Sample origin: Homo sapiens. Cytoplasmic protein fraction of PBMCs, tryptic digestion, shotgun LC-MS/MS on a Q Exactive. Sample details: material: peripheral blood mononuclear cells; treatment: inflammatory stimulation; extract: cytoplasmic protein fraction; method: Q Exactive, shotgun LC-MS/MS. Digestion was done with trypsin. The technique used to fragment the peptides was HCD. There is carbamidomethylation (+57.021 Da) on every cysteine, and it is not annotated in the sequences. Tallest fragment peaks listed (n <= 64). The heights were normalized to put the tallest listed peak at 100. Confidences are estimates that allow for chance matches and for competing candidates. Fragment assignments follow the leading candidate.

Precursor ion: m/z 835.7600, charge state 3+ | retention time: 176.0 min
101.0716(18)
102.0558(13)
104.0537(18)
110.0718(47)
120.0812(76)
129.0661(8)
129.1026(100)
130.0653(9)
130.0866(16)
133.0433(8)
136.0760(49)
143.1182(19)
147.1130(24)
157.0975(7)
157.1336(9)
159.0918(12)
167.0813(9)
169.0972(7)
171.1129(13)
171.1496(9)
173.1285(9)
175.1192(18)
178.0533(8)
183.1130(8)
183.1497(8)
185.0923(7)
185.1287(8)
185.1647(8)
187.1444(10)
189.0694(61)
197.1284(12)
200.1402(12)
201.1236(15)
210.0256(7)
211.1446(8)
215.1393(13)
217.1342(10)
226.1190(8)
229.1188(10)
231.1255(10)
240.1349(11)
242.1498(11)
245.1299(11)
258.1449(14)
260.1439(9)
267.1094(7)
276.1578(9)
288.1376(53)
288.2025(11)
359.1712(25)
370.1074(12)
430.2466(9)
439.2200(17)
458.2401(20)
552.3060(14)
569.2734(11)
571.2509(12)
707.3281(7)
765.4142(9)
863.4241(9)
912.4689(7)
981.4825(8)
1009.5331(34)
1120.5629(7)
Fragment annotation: [(147.1130, "y1+"), (276.1578, "y2+"), (439.2200, "y3+"), (552.3060, "y4+"), (765.4142, "y6+"), (912.4689, "y7+"), (1009.5331, "y8+"), (189.0694, "b2+"), (288.1376, "b3+"), (571.2509, "b10++"), (129.1026, "y1-H2O+"), (130.0866, "y1-NH3+"), (258.1449, "y2-H2O+"), (1120.5629, "y9-NH3+"), (260.1439, "a3+"), (157.0975, "int. GV"), (200.1402, "int. AK"), (201.1236, "int. VE-CO"), (217.1342, "int. PF-CO"), (226.1190, "int. QP"), (229.1188, "int. VE"), (242.1498, "int. LQ"), (245.1299, "int. PF"), (267.1094, "int. HE"), (359.1712, "int. PFN"), (458.2401, "int. PFNV"), (101.0716, "Q immonium"), (102.0558, "E immonium"), (104.0537, "M immonium"), (110.0718, "H immonium"), (120.0812, "F immonium"), (133.0433, "C(cam) immonium"), (136.0760, "Y immonium")]
Peptide call: MGVVECAKHELLQPFNVLYEK picked at isotope +1 (strong)
Modifications: only the fixed ones
Calculated monoisotopic mass: 2503.2603 Da
Explained intensity: 71%
Bond coverage: 10 of 20
From protein: Proliferation-associated protein 2G4 (PA2G4, Q9UQ80)
Neutral mass: 2504.258 Da (M+1 peak)
Residues the ladder does not order: M1-G2, V4-E10, L11-Q13, N16-V17